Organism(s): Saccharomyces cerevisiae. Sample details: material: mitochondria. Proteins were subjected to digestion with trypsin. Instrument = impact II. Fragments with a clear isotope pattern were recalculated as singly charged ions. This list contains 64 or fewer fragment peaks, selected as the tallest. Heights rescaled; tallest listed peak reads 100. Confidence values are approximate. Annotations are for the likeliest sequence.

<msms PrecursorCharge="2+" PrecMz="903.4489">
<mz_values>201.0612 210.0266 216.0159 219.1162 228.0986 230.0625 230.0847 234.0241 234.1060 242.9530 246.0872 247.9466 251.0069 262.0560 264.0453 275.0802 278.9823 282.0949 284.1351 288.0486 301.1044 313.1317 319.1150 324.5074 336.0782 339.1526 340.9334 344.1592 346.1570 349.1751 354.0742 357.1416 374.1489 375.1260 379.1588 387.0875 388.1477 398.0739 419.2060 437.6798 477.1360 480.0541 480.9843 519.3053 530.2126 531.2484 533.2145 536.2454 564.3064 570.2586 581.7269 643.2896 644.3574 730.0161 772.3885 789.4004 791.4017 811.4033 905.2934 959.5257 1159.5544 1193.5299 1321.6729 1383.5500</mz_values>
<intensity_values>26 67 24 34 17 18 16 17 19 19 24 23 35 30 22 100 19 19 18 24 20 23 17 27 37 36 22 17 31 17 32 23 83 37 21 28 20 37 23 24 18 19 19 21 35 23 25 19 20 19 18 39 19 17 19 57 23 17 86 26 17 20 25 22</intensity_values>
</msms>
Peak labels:
y(7) 789.4004
b(2) +C[Carbamidomethyl]N 275.0802
b(3) +V 374.1489
y(11)-H2O++ 564.3064
b(6)-H2O 643.2896
a(3) 346.1570
Best candidate: C[Carbamidomethyl]NVISSSVGIPTESDLK (60%)
Measured neutral mass: 1804.883 Da